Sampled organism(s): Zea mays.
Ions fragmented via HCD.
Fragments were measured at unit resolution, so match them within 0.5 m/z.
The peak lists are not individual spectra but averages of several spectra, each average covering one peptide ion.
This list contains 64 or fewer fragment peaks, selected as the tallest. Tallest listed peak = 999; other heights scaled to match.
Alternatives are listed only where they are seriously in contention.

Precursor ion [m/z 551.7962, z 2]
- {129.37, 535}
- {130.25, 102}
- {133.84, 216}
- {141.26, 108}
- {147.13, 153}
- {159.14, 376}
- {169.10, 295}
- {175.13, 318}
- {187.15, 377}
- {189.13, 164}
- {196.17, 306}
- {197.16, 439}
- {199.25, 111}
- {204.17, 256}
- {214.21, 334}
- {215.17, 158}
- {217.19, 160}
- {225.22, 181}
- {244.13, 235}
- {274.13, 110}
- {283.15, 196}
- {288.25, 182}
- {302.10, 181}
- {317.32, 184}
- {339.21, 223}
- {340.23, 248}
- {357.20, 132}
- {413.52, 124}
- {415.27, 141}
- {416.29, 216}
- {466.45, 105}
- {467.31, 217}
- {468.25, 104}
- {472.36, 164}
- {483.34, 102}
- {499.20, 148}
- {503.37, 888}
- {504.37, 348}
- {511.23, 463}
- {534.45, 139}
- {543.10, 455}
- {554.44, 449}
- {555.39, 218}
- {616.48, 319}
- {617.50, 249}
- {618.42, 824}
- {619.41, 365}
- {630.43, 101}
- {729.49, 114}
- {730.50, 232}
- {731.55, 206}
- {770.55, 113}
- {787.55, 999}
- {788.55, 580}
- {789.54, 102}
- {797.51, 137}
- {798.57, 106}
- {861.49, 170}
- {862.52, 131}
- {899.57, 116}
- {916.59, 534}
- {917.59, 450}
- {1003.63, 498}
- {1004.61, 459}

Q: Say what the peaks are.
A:
  175.13 y1 +R
  416.29 y3 +QL
  503.37 y4 +S
  616.48 y5 +L
  730.50 y6 +N
  787.55 y7 +G
  916.59 y8 +E
  1003.63 y9 +S
  187.15 b2 +VS
  770.55 y7-NH3
  899.57 y8-NH3
  169.10 b2-H2O
  797.51 b8-H2O
  159.14 a2
  288.25 y2 or a3
  543.10 precursor-H2O++
  504.37 y4 isotope
  788.55 y7 isotope

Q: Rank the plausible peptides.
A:
#1 VSEGNLSQLR (0.99)

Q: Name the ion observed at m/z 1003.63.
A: The signal at m/z 1003.63 corresponds to y9, namely the last 9 residues (SEGNLSQLR), charge 1+.

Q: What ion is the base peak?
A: The peak at m/z 787.55 comes from y7, that is, the last 7 residues (GNLSQLR), charge 1+.

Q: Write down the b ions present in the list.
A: b2.